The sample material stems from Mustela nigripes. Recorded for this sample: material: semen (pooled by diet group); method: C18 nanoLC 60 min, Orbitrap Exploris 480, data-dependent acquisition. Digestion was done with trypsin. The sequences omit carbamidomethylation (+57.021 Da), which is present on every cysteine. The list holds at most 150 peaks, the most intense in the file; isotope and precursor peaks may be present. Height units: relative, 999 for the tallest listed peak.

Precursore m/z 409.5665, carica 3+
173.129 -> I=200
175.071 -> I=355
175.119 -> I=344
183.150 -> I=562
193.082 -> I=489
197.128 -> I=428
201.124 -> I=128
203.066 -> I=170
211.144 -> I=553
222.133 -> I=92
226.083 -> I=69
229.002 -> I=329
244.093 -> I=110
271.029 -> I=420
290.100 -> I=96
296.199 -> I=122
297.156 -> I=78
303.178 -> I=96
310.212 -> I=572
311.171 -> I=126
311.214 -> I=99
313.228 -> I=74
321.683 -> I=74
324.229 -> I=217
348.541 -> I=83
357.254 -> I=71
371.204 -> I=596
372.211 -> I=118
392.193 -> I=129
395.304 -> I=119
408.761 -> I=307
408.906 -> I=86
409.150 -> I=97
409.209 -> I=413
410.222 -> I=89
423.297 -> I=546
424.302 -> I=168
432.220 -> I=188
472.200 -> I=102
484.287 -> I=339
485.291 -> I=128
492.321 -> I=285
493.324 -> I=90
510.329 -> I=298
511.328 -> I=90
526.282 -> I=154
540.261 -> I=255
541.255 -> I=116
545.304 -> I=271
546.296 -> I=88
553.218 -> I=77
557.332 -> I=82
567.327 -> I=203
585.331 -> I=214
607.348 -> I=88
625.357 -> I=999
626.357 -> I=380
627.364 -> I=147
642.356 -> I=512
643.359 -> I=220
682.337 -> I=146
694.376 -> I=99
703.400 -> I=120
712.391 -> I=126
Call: RVDITPLEQR
Confidence: firm
Modifications: none
Elemental formula: C52H91N17O17
Precursor mass error: -0.2 ppm
Share of listed intensity explained: 23%
Bonds covered: 7 of 9
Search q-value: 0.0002
Measured neutral mass: 1225.678 Da
Stretches of unproven order: R1-D3
Identified fragments: y1 175.119; y2 303.178; y5++ 321.683; b3 371.204; b3 13C 372.211; y3 432.220; b4 484.287; b4 13C 485.291; y4 545.304; b5-H2O 567.327; b5 585.331; y5 642.356; y5 13C 643.359